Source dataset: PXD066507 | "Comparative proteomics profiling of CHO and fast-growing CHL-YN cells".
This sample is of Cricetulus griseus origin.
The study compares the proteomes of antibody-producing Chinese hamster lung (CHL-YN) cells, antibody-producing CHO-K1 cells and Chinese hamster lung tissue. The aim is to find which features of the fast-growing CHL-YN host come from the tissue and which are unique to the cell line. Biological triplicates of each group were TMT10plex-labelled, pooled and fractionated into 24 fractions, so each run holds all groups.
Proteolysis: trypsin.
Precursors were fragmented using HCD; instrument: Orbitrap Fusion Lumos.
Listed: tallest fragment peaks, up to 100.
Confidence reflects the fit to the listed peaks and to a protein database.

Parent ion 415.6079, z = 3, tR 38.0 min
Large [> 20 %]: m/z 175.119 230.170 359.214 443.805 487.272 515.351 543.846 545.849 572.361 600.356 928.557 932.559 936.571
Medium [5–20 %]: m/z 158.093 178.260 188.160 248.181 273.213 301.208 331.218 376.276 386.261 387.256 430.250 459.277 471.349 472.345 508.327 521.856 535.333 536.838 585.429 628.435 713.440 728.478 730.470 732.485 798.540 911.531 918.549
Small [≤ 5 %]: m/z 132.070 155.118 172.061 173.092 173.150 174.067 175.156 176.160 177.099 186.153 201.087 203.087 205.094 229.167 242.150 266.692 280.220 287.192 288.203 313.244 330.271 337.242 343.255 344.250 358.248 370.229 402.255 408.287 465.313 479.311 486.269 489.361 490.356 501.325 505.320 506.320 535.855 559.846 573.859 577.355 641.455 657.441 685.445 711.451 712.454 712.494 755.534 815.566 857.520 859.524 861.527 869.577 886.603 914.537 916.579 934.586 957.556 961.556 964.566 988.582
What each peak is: 175.119: y1; 266.692: y2 2+; 815.566: y5; 408.287: y5 2+; 886.603: y6; 443.805: y6 2+; 359.214: b1; 430.250: b2; 487.272: b3; 600.356: b4; 713.440: b5; 535.855: b6 2+; 158.093: y1-NH3; 515.351: y2-NH3; 628.435: y3-NH3; 798.540: y5-NH3; 869.577: y6-NH3; 331.218: a1; 402.255: a2; 459.277: a3; 572.361: a4; 685.445: a5; 242.150: int AGL; 641.455: int GLLK(tmt); 230.170: intact tag
Possible peptides:
1. (tmt)-EAGLLK(tmt)R (almost certain)
Modifications: a TMT 6/10/11-plex tag on the N-terminus and a TMT 6/10/11-plex tag on K6 | Elemental formula: C50[13C]8H103N13[15N]2O14 | Intensity explained: 50% | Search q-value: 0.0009 | Protein: Arginase (Arg2, A0A061I0U3) | Location: 51-57 | Precursor neutral mass: 1243.802 Da